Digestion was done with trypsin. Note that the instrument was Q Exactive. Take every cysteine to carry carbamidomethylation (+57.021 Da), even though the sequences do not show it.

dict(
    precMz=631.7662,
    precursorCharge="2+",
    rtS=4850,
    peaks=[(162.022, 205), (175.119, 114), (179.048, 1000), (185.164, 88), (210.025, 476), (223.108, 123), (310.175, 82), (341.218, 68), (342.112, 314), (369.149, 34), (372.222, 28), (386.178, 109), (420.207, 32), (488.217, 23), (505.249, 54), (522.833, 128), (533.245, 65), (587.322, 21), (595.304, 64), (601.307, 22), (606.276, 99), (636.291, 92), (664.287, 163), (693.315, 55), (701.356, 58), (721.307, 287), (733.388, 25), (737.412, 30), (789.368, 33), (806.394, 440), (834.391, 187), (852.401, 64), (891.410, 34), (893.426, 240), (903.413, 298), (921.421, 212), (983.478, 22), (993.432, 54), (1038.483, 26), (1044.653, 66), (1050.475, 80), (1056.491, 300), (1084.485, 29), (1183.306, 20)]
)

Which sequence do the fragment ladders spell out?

From precursor m/z 631.7662 and charge 2+, the neutral mass comes to 1261.518 Da.

b series, read from the N-terminus, beginning at a proton (1.007):
b? 386.178: +385.171 = an unresolved gap
b? 533.245: +147.067 = F
b? 664.287: +131.042 = M
b? 721.307: +57.020 = G
b? 834.391: +113.084 = L/I
b? 921.421: +87.030 = S
b? 1084.485: +163.064 = Y
What is left from the last b ion to MH+ less water: 160.03 = C(+57.02)

Sequence with mass gaps: [gap 385.171]FMGLSYC. Mass does not tell L from I, so L stands for either.

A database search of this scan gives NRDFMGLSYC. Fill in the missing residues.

385.171 = NRD (calculated 385.171)
The peptide's calculated mass is 1261.522 Da.

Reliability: confident, 99%
Matched peaks:
y_1: 179.05
a_7: 806.39
y_2: 342.11
a_9: 1056.49
b_8-H2O: 903.41
b_6: 721.31
a_8: 893.43
b_8: 921.42
b_7: 834.39
b_5: 664.29
b_3: 386.18
a_5: 636.29
b_4: 533.25
a_6: 693.32
a_4: 505.25
b_3-NH3: 369.15
b_9: 1084.49